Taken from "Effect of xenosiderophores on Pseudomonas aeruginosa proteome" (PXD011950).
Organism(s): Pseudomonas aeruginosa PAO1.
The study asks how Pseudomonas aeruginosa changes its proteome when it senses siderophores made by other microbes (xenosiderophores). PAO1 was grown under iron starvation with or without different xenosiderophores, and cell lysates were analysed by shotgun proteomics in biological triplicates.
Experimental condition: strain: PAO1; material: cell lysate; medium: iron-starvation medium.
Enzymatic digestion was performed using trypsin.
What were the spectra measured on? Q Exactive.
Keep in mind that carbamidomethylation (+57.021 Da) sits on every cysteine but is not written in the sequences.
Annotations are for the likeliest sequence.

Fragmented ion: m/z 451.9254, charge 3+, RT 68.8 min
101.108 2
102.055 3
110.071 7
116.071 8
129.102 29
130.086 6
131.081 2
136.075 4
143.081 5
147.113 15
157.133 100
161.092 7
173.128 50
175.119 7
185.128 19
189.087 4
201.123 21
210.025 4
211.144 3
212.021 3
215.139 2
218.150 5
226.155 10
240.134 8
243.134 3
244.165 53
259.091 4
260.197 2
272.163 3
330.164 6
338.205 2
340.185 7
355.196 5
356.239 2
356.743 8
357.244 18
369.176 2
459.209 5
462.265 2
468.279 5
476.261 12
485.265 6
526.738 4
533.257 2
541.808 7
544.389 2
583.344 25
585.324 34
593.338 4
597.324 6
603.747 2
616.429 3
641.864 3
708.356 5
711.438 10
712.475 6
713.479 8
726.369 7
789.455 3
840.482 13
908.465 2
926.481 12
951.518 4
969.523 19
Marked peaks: 147.113 = y1 +K, 244.165 = y2 +P, 583.344 = y5 +PLE, 711.438 = y6 +K, 840.482 = y7 +E, 969.523 = y8 +E, 485.265 = y8(2+), 541.808 = y9(2+) +L, 585.324 = y10(2+) +S, 641.864 = y11(2+) +I, 185.128 = b2 +AI, 272.163 = b3 +S, 129.102 = y1-H2O, 130.086 = y1-NH3, 226.155 = y2-H2O, 355.196 = y3-H2O, 468.279 = y4-H2O, 951.518 = y8-H2O, 476.261 = y8-H2O(2+), 157.133 = a2, 173.128 = internal-IS-CO, 201.123 = internal-IS, 211.144 = internal-PL, 215.139 = internal-LE-CO, 243.134 = internal-LE, 259.091 = internal-EE, 330.164 = internal-SLE, 340.185 = internal-PLE, 459.209 = internal-SLEE, 101.108 = imm K, 102.055 = imm E
Proposed sequence: AISLEEKPLEPK
Estimated confidence: near certain
Competing matches: n/a
PTMs: none
Formula: C61H104N14O20
Precursor mass error: -0.6 ppm
Explained intensity: 74%
Backbone bonds with an ion: 9 of 11
From protein: Glucose-1-phosphate thymidylyltransferase (rmlA, Q9HU22)
Residues: 156-167
Species: Pseudomonas aeruginosa